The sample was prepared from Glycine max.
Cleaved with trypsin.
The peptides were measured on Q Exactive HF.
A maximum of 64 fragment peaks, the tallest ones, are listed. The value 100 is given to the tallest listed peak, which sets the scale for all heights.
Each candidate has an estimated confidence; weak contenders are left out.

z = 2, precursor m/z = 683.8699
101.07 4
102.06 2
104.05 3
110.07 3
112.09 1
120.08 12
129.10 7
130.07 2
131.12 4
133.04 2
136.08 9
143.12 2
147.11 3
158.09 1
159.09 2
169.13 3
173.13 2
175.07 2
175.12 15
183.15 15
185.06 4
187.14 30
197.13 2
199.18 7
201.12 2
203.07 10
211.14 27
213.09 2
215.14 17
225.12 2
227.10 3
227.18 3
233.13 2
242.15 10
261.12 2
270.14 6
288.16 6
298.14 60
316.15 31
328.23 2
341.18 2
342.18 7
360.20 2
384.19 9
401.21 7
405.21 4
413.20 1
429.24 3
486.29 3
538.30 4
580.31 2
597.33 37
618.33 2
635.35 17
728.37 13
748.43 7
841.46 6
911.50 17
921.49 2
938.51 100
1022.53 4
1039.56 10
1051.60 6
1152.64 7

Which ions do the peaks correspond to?
175.12 y1 +R, 401.21 y3 +PE, 597.33 y5 +PV, 728.37 y6 +M, 841.46 y7 +L, 938.51 y8 +P, 1051.60 y9 +I, 203.07 b2 +DS, 316.15 b3 +I, 429.24 b4 +I, 158.09 y1-NH3, 384.19 y3-NH3, 580.31 y5-NH3, 921.49 y8-NH3, 185.06 b2-H2O, 298.14 b3-H2O, 175.07 a2, 288.16 a3, 169.13 int PV-CO, 173.13 int SI-CO, 183.15 int IP-CO, 197.13 int PV, 199.18 int II-CO, 201.12 int SI, 211.14 int IP, 227.10 int PE, 227.18 int II, 342.18 int PLM, 538.30 int PLMPV, 102.06 immonium E, 104.05 immonium M, 112.09 immonium R-NH3

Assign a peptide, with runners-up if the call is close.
{"DSIIPLMPVPER": "90%"}